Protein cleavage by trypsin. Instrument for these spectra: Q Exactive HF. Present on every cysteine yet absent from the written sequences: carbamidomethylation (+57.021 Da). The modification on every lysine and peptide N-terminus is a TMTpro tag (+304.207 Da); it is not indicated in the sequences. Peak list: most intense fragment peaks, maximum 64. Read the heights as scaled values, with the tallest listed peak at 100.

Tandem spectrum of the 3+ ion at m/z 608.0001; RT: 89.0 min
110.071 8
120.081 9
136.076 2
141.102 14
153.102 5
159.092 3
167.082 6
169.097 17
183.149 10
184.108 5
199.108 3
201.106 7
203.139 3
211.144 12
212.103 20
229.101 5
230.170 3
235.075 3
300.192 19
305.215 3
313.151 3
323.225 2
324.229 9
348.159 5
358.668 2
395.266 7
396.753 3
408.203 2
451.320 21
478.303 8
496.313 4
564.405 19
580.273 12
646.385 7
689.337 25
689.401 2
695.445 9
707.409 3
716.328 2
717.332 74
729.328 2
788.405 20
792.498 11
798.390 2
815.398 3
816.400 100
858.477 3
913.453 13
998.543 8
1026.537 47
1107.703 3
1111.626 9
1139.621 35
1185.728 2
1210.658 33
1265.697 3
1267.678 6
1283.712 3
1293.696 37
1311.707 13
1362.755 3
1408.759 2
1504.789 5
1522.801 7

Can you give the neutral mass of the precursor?
Neutral mass = 3 × (m/z − 1.00728) = 1820.978 Da.

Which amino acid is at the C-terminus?
Leucine or isoleucine [L/I].

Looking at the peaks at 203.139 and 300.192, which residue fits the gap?
The residue mass of proline (P) is 97.053, which matches the gap of 97.053.

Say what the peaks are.
b4	816.400
b3	717.332
b6	1026.537
b9-H2O	1293.696
b7	1139.621
b8	1210.658
a3	689.337
int PN	212.103
a4	788.405
y3	300.192
int PA	169.097
int PA-CO	141.102
b9	1311.707
b5	913.453
b2	580.273
int PL	211.144
int PL-CO	183.149
int PLL	324.229
a7	1111.626
a6	998.543
H immonium	110.071
b11	1522.801
int PLLA	395.266
int PN-CO	184.108
b11-H2O	1504.789
int PLLAT	496.313
y2	203.139
a9	1283.712
int TPN	313.151
whole tag	305.215
int TP	199.108
b10	1408.759
b4-H2O	798.390

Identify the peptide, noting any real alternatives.
CDHVPLLATPNPAL
Confidence: confident, 99%

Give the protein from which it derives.
Solute carrier family 22 member 17 (Slc22a17, Q9P290), residues 507 to 520.